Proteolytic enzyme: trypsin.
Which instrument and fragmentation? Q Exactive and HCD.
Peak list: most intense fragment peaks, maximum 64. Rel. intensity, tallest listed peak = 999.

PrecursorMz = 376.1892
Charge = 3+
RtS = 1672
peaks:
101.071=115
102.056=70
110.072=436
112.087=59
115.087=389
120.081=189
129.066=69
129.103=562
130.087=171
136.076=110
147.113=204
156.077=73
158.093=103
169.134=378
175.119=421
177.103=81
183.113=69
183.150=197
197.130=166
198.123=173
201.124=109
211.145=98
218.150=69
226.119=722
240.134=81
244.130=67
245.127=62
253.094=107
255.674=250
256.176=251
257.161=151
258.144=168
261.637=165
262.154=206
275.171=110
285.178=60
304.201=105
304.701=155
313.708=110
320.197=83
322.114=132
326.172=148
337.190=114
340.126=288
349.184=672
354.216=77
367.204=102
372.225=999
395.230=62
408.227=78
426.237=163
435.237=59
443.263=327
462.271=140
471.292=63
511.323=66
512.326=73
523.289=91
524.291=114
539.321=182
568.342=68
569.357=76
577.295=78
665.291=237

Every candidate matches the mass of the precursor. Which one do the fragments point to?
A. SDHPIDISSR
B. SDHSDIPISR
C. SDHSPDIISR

A

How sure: near certain
Peak assignments: 175.12: y1 +R, 262.15: y2 +S, 349.18: y3 +S, 462.27: y4 +I, 577.30: y5 +D, 340.13: b3 +SDH, 665.29: b6 +PID, 158.09: y1-NH3, 245.13: y2-NH3, 322.11: b3-H2O, 326.17: internal PID, 110.07: Imm-H, 112.09: Imm-R-NH3